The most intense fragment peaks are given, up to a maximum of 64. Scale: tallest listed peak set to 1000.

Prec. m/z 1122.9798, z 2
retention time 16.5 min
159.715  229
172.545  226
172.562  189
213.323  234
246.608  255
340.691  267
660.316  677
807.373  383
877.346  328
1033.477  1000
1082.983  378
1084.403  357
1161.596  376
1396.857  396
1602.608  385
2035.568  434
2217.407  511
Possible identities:
1) AASGEYC(cam)DTEKPEFPC(cam)AQGK [0.60]
Precursor neutral mass: 2243.945 Da
Peaks accounted for: 660.316 = y6, 807.373 = y7, 1033.477 = y9, 1084.403 = b10

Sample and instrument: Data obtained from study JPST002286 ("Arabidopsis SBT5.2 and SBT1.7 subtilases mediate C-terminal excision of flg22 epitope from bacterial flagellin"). Sample details: organism: Arabidopsis thaliana; strain: Columbia; material: native 2D gel piece of submerged culture medium; genotype: wild type; medium: B5 liquid medium with 1% sucrose; extract: in-gel Lys-C/trypsin digest. Digestion: trypsin. Acquisition details: instrument Q Exactive, fragmentation HCD.